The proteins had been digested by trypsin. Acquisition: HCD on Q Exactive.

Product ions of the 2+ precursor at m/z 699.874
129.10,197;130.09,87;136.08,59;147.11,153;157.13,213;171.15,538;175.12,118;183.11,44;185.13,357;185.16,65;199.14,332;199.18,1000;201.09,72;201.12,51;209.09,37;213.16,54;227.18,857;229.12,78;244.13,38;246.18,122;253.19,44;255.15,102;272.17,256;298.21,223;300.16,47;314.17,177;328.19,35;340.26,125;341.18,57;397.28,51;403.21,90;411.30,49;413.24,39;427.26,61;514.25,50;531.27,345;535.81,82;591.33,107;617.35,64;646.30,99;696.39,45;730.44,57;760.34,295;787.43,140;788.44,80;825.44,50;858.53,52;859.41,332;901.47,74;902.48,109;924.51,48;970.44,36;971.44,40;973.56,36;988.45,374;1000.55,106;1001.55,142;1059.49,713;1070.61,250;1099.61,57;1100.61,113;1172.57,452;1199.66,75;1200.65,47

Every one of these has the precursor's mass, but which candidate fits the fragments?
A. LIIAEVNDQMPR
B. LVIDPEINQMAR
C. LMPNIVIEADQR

A fits best.

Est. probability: 99%
Fragment assignments:
175.12,y1
199.18,a2
201.09,internal AE
201.12,internal EV-28
227.18,b2
229.12,internal EV
255.15,y2-17
272.17,y2
300.16,internal AEV
314.17,internal IAE
340.26,b3
403.21,y3
411.30,b4
413.24,internal IAEV
427.26,internal IIAE
514.25,y4-17
531.27,y4
646.30,y5
760.34,y6
859.41,y7
970.44,y8-18
971.44,y8-18 13C
988.45,y8
1059.49,y9
1172.57,y10
Further peaks fit a co-eluting peptide: ALIVVNPEVTSVR/2 at m/z 698.91, with b2 185.13, b3 298.21, b4 397.28, y7 787.43, y8 901.47, y9 1000.55, y10 1099.61